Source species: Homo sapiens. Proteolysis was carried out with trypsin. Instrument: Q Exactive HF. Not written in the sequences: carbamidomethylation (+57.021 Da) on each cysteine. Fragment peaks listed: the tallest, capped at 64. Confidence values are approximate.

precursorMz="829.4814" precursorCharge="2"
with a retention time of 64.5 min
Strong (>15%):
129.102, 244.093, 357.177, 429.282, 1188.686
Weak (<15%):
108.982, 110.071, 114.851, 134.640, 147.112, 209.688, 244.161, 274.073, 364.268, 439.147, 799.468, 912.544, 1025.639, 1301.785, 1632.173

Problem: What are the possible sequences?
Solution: DQLIYLLEQLPGKK
Probability correct: 0.99

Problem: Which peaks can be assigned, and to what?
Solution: b2 = 244.093, b3 = 357.177, y4 = 429.282, y10 = 1188.686, y1-H2O = 129.102, y11 = 1301.785, y7 = 799.468, y8 = 912.544, y9 = 1025.639, y1 = 147.112

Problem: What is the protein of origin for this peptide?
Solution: Vacuolar protein sorting-associated protein 33B (VPS33B, Q9H267), residues 24 to 37.